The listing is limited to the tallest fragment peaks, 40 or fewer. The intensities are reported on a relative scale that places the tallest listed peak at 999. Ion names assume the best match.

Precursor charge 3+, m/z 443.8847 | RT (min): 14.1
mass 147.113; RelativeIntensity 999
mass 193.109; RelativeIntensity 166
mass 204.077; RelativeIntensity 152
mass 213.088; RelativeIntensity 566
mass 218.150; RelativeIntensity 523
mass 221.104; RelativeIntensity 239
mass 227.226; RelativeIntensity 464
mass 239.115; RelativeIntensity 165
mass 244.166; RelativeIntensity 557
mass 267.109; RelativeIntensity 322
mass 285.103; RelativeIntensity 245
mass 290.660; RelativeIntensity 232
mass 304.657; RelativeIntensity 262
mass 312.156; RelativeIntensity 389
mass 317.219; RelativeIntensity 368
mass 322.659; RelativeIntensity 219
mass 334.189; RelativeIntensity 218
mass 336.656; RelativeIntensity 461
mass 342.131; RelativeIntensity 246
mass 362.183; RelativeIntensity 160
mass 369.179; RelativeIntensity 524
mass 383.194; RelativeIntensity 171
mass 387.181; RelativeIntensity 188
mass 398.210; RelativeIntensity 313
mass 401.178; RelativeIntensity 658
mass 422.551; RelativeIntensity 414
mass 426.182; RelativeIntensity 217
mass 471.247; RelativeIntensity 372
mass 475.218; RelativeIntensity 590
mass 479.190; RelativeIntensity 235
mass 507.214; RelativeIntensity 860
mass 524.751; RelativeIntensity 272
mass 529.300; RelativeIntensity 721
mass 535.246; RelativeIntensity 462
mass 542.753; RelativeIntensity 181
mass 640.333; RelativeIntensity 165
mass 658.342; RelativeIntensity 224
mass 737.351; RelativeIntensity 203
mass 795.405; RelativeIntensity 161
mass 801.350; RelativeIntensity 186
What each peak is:
y1 +K 147.113
y2 +A 218.150
y3 +V 317.219
y5 +PD 529.300
y6 +E 658.342
y7 +H 795.405
b2 +HM[Oxidation] 285.103
b4 +LH 535.246
b5 2+ +H 336.656
b6 +E 801.350
b6 2+ 401.178
b8 2+ +PD 507.214
y6-H2O 640.333
b2-CH4SO 221.104
b3-CH4SO 334.189
b4-CH4SO 471.247
b6-CH4SO 737.351
precursor-CH4SO 3+ 422.551
int PD 213.088
int HE-CO 239.115
int HE 267.109
int PDV 312.156
int EPD 342.131
int PDVA 383.194
int HEPD 479.190
Best hit: HM[Oxidation]LHHEPDVAK - 99%
Modified residues: oxidation on M2
Calculated mass: 1328.6296 Da
Precursor mass error: +2.0 ppm
Share of listed intensity explained: 68%
Bond coverage: 7 of 10
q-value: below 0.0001
From protein: Wilms tumor protein homolog (42sp43, A0A8M1NDU3)
Position in protein: 274-284
Measured neutral mass: 1328.632 Da

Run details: Material from Danio rerio was analysed. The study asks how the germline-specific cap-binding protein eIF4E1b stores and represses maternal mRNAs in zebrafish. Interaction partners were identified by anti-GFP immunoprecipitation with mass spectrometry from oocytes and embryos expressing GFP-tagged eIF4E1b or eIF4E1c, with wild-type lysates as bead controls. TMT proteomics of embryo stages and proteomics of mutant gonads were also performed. Digestion of the proteins employed trypsin. Fragmentation = HCD.